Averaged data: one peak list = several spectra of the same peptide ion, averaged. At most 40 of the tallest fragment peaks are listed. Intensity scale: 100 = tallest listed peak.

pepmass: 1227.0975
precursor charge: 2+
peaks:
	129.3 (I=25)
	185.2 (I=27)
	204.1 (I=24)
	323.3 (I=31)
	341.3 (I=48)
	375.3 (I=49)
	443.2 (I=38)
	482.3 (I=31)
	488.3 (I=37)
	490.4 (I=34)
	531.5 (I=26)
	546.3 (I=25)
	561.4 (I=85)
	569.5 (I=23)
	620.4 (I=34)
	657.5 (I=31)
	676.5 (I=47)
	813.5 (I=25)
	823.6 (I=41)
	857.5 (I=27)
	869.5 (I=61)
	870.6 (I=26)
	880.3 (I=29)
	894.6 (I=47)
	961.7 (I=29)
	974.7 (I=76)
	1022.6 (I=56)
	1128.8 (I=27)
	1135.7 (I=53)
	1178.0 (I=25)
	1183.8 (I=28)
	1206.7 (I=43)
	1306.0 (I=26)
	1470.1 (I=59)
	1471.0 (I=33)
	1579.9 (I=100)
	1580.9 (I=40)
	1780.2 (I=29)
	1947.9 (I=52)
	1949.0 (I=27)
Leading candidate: FSGTLPASIGGC(cam)VALQAFDASNNR (confidence 0.99)
Mods: carbamidomethylation on C12 | Chemical formula: C105H165N31O35S | Theoretical neutral mass: 2452.1805 Da | Cleavages seen: 12 of 23 | Stretches of unproven order: F1-L5, P6-A7, S8-I9, G10-C12, S21-R24
Marked peaks: 375.3 = b4-H2O | 488.3 = b5-H2O | 490.4 = y4 | 561.4 = y5 | 676.5 = y6 | 823.6 = y7 | 857.5 = b9-NH3 | 894.6 = y8 | 974.7 = y19++ | 1022.6 = y9 | 1135.7 = y10 | 1206.7 = y11 | 1306.0 = y12 | 1579.9 = y15 | 1580.9 = y15 isotope | 1780.2 = y17 | 1947.9 = y19 | 1949.0 = y19 isotope

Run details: The material is from Zea mays. Note that fragmentation was by HCD. Fragment masses are of low resolution, good to about 0.5 m/z.